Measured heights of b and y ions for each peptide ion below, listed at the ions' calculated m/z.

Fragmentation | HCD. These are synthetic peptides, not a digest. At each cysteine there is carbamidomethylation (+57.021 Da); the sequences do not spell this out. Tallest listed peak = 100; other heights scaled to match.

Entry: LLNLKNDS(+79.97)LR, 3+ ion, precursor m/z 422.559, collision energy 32
> mass=175.119;height=72 <y1>
> mass=227.175;height=43 <b2>
> mass=288.203;height=100 <y2>
> mass=341.218;height=22 <b3>
> mass=406.687;height=36 <y6 2+>
> mass=455.201;height=13 <y3>
> mass=520.250;height=18 <y8 2+>
> mass=576.792;height=14 <y9 2+>
> mass=684.271;height=52 <y5>
> mass=812.366;height=38 <y6>
> mass=925.450;height=10 <y7>

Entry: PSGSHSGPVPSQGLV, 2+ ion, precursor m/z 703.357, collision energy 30
> mass=118.086;height=2 <y1>
> mass=185.092;height=4 <b2>
> mass=231.170;height=6 <y2>
> mass=288.192;height=2 <y3>
> mass=329.146;height=3 <b4>
> mass=403.693;height=5 <b9 2+>
> mass=416.250;height=4 <y4>
> mass=452.220;height=4 <b10 2+>
> mass=466.204;height=7 <b5>
> mass=495.736;height=3 <b11 2+>
> mass=503.282;height=2 <y5>
> mass=553.237;height=7 <b6>
> mass=559.765;height=11 <b12 2+>
> mass=588.276;height=67 <b13 2+>
> mass=600.335;height=57 <y6>
> mass=610.258;height=6 <b7>
> mass=644.818;height=17 <b14 2+>
> mass=707.311;height=3 <b8>
> mass=806.379;height=100 <b9>
> mass=853.478;height=2 <y9>
> mass=903.432;height=3 <b10>
> mass=940.510;height=1 <y10>
> mass=990.464;height=6 <b11>
> mass=1118.522;height=6 <b12>
> mass=1175.544;height=11 <b13>
> mass=1308.654;height=1 <y14>

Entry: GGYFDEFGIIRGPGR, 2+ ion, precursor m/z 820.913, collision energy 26
> mass=175.119;height=6 <y1>
> mass=278.114;height=5 <b3>
> mass=329.193;height=2 <y3>
> mass=386.215;height=18 <y4>
> mass=413.256;height=2 <y8 2+>
> mass=486.791;height=24 <y9 2+>
> mass=542.316;height=5 <y5>
> mass=551.312;height=100 <y10 2+>
> mass=608.825;height=3 <y11 2+>
> mass=655.400;height=2 <y6>
> mass=669.251;height=3 <b6>
> mass=682.359;height=3 <y12 2+>
> mass=763.891;height=2 <y13 2+>
> mass=792.402;height=6 <y14 2+>
> mass=825.505;height=2 <y8>
> mass=986.425;height=5 <b9>
> mass=1255.611;height=6 <b11>
> mass=1466.706;height=2 <b14>

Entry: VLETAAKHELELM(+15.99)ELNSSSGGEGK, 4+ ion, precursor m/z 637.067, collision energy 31
> mass=147.113;height=16 <y1>
> mass=204.134;height=40 <y2>
> mass=213.160;height=64 <b2>
> mass=267.630;height=5 <y6 2+>
> mass=333.177;height=9 <y3>
> mass=342.202;height=12 <b3>
> mass=443.250;height=5 <b4>
> mass=447.220;height=52 <y5>
> mass=468.225;height=2 <y10 2+>
> mass=490.264;height=5 <b9 2+>
> mass=494.594;height=9 <b13 3+>
> mass=514.287;height=5 <b5>
> mass=534.252;height=83 <y6>
> mass=537.608;height=7 <b14 3+>
> mass=546.806;height=5 <b10 2+>
> mass=575.303;height=2 <b15 3+>
> mass=585.324;height=5 <b6>
> mass=611.327;height=24 <b11 2+>
> mass=613.317;height=3 <b16 3+>
> mass=621.284;height=55 <y7>
> mass=642.328;height=5 <b17 3+>
> mass=667.869;height=36 <b12 2+>
> mass=671.338;height=2 <b18 3+>
> mass=708.316;height=71 <y8>
> mass=719.356;height=3 <b20 3+>
> mass=738.363;height=3 <b21 3+>
> mass=741.387;height=36 <b13 2+>
> mass=805.908;height=76 <b14 2+>
> mass=822.359;height=100 <y9>
> mass=862.450;height=10 <b15 2+>
> mass=919.472;height=10 <b16 2+>
> mass=935.443;height=7 <y10>
> mass=979.521;height=5 <b9>
> mass=1064.485;height=5 <y11>
> mass=1092.605;height=5 <b10>
> mass=1221.647;height=7 <b11>
> mass=1334.731;height=7 <b12>

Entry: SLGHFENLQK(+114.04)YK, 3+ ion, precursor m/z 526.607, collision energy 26
> mass=147.113;height=9 <y1>
> mass=201.123;height=17 <b2>
> mass=258.145;height=2 <b3>
> mass=276.661;height=2 <y3 2+>
> mass=310.176;height=35 <y2>
> mass=336.161;height=3 <b6 2+>
> mass=340.690;height=7 <y4 2+>
> mass=393.182;height=20 <b7 2+>
> mass=395.204;height=7 <b4>
> mass=397.232;height=16 <y5 2+>
> mass=449.725;height=25 <b8 2+>
> mass=454.253;height=3 <y6 2+>
> mass=513.754;height=6 <b9 2+>
> mass=542.272;height=4 <b5>
> mass=552.314;height=100 <y3>
> mass=592.309;height=3 <y8 2+>
> mass=634.823;height=12 <b10 2+>
> mass=660.838;height=13 <y9 2+>
> mass=671.315;height=17 <b6>
> mass=680.373;height=87 <y4>
> mass=689.349;height=71 <y10 2+>
> mass=716.354;height=3 <b11 2+>
> mass=745.891;height=7 <y11 2+>
> mass=785.358;height=86 <b7>
> mass=793.457;height=10 <y5>
> mass=898.442;height=23 <b8>
> mass=907.500;height=3 <y6>
> mass=1026.500;height=7 <b9>
> mass=1036.542;height=2 <y7>
> mass=1183.611;height=3 <y8>

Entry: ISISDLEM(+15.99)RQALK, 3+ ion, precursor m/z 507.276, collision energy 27
> mass=147.113;height=3 <y1>
> mass=201.123;height=16 <b2>
> mass=260.197;height=2 <y2>
> mass=502.781;height=5 <y8 2+>
> mass=560.295;height=5 <y9 2+>
> mass=603.811;height=35 <y10 2+>
> mass=629.350;height=2 <b6>
> mass=660.353;height=63 <y11 2+>
> mass=703.869;height=100 <y12 2+>

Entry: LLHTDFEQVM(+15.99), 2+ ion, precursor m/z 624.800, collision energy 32
> mass=166.053;height=100 <y1>
> mass=265.122;height=24 <y2>
> mass=364.234;height=15 <b3>
> mass=428.714;height=5 <b7 2+>
> mass=465.282;height=5 <b4>
> mass=492.743;height=2 <b8 2+>
> mass=580.309;height=12 <b5>
> mass=727.377;height=17 <b6>
> mass=856.420;height=24 <b7>
> mass=984.479;height=38 <b8>
> mass=1083.547;height=9 <b9>